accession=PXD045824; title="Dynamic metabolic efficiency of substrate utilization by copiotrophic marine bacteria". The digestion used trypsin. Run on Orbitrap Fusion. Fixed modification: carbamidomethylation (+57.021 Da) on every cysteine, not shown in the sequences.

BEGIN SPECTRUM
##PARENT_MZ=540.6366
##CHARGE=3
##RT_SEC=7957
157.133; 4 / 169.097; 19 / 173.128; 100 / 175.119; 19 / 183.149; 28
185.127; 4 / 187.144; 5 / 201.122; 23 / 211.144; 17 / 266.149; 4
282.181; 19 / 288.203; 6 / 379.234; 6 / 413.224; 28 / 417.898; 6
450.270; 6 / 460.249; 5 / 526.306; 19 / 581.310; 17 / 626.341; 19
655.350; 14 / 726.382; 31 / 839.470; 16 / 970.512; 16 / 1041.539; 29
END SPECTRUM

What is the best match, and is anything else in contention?
TVPAPIAMLAELTHR, 99%

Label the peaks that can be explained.
int IA-CO	157.13
int PA	169.10
a2	173.13
y1	175.12
int PI-CO	183.15
int IA	185.13
b2	201.12
int PI	211.14
int PAP	266.15
int API	282.18
int PAPI	379.23
y3	413.22
int PAPIA	450.27
y4	526.31
int PAPIAM	581.31
y11++	626.34
y5	655.35
y6	726.38
y7	839.47
y8	970.51
y9	1041.54

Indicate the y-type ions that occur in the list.
y1, y3, y4, y5, y6, y7, y8, y9 and y11.

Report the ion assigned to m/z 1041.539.
Peak m/z 1041.539 -> y9: the last 9 residues (AMLAELTHR), charge 1+.

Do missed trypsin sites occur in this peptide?
It has none.